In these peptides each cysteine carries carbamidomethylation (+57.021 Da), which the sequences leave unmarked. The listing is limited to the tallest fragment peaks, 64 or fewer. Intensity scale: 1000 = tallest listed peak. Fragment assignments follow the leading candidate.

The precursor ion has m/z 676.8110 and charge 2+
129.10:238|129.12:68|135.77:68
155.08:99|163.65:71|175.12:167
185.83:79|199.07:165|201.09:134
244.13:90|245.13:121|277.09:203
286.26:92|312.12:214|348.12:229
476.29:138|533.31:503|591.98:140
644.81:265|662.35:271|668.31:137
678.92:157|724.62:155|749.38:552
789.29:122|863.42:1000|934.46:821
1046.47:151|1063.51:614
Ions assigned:
mz,ion
175.12,y1
476.29,y4
533.31,y5
662.35,y6
749.38,y7
863.42,y8
934.46,y9
1063.51,y10
1046.47,y10-NH3
644.81,precursor-CH4SO++
201.09,internal EA
277.09,internal M[Oxidation]E
348.12,internal AM[Oxidation]E
First choice: AAM[Oxidation]EANSEGSLTR (0.99)
Modified residues: oxidation on M3
Calculated monoisotopic mass: 1351.6038 Da
Precursor error: +2.7 ppm
Source protein: Complexin-1 (CPLX1, O14810)
Location: 84-96
Measured neutral mass: 1351.607 Da
Order not shown by the fragments: A1-M3, S10-T12

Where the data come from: The biological source of the sample is Homo sapiens. The experiment used HCD for fragmentation.